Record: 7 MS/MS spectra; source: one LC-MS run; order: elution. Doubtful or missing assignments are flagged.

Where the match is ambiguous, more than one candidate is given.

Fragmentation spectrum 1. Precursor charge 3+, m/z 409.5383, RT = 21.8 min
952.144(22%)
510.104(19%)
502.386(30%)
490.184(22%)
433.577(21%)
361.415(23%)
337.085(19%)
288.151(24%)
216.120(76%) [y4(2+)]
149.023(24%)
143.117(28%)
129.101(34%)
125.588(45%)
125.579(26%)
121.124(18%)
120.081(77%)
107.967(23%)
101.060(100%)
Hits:
- KYWC(cam)RQGAR picked at isotope +2: 30%

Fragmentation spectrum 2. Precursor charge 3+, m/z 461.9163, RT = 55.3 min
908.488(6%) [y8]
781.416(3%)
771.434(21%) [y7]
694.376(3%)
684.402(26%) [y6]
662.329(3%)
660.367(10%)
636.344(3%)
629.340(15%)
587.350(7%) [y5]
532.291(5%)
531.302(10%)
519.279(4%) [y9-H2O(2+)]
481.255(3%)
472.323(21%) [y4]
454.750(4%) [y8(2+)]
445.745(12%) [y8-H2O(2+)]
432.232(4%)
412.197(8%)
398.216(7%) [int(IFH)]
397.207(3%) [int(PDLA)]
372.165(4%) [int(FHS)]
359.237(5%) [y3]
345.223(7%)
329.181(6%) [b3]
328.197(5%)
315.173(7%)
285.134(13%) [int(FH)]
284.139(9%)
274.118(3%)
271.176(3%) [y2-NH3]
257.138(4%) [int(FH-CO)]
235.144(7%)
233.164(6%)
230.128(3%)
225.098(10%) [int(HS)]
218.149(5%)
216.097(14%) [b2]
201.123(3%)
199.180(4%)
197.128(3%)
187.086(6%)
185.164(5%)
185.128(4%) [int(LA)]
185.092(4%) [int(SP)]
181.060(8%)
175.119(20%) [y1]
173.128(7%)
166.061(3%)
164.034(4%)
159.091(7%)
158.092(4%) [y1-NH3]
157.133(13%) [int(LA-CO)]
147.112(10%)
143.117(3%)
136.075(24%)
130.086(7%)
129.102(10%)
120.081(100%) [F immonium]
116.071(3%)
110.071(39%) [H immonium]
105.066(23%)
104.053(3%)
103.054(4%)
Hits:
- SQIFHSPDLAIR: 99%

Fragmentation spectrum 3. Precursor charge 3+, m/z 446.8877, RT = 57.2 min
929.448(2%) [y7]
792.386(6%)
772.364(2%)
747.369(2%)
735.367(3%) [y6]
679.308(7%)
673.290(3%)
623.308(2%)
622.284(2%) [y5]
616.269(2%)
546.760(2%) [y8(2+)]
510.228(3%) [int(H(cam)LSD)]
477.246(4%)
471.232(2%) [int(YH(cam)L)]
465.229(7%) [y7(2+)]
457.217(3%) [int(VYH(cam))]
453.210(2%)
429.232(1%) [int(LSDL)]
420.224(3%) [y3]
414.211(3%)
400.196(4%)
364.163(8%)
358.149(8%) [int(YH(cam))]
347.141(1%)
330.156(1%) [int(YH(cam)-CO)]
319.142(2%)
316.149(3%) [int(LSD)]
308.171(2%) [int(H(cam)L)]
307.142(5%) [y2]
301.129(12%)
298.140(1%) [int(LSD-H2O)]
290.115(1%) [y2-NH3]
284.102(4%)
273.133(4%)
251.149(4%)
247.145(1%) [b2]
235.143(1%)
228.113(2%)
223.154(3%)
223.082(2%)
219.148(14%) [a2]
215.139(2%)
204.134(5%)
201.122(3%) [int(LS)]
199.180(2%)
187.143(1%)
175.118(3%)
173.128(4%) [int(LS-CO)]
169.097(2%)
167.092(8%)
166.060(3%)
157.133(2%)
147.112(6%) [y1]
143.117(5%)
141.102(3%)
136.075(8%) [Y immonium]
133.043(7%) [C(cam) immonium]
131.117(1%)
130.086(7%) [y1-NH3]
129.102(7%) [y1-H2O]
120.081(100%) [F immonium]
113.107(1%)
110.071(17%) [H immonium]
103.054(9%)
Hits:
- FVYH(cam)LSDLC(cam)K: 40%
- FVYHLSD(cam)LC(cam)K: 30%

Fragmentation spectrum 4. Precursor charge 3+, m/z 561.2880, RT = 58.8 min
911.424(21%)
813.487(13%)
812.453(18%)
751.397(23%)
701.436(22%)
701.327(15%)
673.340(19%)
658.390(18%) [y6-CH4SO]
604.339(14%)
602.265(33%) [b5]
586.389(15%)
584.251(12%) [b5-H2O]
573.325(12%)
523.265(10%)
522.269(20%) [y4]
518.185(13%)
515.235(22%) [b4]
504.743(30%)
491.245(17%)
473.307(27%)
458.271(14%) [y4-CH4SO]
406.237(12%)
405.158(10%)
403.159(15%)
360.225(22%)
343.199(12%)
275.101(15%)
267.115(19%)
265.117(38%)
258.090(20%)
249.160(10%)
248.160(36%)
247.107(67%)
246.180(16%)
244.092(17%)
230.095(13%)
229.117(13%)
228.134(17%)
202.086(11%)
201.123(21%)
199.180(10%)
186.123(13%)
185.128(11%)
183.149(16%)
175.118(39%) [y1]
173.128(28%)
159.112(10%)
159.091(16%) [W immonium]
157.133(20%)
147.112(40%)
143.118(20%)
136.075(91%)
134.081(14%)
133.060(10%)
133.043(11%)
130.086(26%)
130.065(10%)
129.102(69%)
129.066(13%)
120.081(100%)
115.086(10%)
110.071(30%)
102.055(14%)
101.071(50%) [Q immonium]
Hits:
- RGWDSVQQSITM(ox)VR picked at isotope +3: 55%

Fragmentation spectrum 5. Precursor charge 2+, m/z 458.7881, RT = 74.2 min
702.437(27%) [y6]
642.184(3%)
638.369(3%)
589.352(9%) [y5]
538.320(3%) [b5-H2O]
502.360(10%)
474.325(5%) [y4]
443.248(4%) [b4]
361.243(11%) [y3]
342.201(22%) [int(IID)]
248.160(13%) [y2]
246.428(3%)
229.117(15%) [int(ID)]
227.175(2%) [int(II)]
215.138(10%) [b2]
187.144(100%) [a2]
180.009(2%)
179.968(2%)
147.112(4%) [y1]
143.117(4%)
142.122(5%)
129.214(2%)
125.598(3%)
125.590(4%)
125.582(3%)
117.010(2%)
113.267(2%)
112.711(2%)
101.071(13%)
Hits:
- TIIDILTK: 99%

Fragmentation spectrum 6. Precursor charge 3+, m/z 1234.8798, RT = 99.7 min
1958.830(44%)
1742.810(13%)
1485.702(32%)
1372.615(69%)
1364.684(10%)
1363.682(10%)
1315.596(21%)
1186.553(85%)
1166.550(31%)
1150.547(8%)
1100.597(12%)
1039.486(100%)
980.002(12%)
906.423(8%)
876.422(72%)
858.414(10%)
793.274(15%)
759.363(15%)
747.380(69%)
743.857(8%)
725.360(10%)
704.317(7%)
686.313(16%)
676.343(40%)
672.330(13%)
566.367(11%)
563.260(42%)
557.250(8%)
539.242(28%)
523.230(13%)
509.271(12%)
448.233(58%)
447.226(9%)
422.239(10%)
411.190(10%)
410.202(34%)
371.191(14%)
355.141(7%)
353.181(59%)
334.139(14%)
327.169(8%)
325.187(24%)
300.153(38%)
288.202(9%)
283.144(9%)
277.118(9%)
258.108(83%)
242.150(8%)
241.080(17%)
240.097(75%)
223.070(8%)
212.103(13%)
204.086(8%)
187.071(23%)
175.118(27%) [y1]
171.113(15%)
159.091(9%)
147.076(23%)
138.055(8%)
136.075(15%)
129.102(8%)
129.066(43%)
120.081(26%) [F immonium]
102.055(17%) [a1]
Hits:
- EVEDC(cam)VTNRPC(cam)GSQVRC(cam)EGFVC(cam)AQTGRC(cam)VNR picked at isotope +2: 15%
- GAAAAAAAM(ox)ASETSGHQGYQGFRKEAGDFYYMAGN(deam)K picked at isotope +1: 15%

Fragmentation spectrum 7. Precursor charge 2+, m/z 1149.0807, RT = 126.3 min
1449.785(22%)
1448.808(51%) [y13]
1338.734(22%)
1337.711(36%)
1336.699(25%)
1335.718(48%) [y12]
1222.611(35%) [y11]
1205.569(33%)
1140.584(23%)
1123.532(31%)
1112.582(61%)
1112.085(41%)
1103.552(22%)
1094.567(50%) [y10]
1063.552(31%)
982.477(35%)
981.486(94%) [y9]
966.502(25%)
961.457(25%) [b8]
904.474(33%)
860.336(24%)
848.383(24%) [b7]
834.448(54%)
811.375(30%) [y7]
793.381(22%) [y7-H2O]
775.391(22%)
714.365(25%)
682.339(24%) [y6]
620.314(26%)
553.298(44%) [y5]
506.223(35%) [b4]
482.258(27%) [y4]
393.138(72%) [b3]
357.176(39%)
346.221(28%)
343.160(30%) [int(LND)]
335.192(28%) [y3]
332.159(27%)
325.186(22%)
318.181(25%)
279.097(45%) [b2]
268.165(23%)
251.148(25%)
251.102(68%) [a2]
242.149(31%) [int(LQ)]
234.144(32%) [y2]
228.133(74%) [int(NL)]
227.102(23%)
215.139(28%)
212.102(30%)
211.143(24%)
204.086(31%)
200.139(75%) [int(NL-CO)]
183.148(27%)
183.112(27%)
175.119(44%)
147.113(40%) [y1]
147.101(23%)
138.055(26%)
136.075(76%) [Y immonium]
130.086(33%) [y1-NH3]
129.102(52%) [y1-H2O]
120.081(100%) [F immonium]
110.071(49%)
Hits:
- DYNLNDILLQLGIEEAFTSK picked at isotope +1: 85%

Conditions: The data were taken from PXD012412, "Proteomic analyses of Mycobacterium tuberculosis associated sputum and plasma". Species in the dataset: Mycobacterium tuberculosis and Homo sapiens. The sample: extract: FASP tryptic digest. The digest was prepared with trypsin. MS instrument: Q Exactive | fragmentation: HCD.